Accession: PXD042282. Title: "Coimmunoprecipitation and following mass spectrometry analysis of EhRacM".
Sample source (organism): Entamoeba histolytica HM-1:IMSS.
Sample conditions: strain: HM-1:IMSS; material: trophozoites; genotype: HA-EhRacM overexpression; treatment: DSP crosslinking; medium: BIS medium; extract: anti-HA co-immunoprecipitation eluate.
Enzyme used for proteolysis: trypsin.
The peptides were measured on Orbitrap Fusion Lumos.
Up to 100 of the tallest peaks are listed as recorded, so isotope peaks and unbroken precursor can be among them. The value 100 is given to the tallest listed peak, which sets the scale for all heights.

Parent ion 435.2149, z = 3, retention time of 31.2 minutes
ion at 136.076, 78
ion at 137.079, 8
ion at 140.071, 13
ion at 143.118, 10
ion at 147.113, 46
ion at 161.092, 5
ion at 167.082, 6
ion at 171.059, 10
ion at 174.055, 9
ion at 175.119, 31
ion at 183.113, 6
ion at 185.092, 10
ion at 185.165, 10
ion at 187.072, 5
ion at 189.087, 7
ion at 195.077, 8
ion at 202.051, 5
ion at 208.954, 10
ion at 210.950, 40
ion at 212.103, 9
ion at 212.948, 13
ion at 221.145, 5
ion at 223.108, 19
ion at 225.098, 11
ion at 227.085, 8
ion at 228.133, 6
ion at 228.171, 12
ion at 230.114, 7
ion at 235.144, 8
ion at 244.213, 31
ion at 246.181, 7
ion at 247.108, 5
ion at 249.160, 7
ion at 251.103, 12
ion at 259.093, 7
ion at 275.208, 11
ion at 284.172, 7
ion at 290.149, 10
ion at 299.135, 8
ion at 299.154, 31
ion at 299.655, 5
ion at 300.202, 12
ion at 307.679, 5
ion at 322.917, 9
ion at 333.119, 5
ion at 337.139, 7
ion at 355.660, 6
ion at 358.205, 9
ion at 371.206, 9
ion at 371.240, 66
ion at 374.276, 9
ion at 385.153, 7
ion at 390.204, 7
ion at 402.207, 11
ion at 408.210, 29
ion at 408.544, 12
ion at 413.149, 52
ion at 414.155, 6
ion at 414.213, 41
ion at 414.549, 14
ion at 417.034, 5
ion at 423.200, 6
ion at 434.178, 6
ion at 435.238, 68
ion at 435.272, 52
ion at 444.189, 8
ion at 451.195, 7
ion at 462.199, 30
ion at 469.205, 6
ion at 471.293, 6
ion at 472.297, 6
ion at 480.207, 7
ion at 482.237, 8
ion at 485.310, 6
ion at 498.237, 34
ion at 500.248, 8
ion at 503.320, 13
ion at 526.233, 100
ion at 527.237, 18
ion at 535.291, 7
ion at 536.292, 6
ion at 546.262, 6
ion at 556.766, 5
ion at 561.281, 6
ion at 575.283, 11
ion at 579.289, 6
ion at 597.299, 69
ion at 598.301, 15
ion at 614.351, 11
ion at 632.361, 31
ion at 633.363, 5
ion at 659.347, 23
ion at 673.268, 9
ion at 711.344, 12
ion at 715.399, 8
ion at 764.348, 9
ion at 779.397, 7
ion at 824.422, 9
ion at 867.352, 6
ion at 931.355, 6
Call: QTSYLNPESHK
ID confidence: almost certain, 99%
Modifications: none | Chemical formula: C56H86N16O20 | Precursor mass error: +1.9 ppm | Explained intensity: 26% | Bonds covered: 8 of 10 | Precursor neutral mass: 1302.623 Da
Peak identities:
136.076: immonium Y
137.079: immonium Y iso1
147.113: y1
212.103: b2-H2O
230.114: b2
284.172: y2
290.149: y5-H2O++
299.135: b3-H2O
299.154: y5++
299.655: y5++ iso1
371.206: y3
451.195: int PESH
462.199: b4-H2O
480.207: b4
482.237: y4-H2O
500.248: y4
575.283: b5-H2O
579.289: y5-H2O
597.299: y5
598.301: y5 iso1
711.344: y6
824.422: y7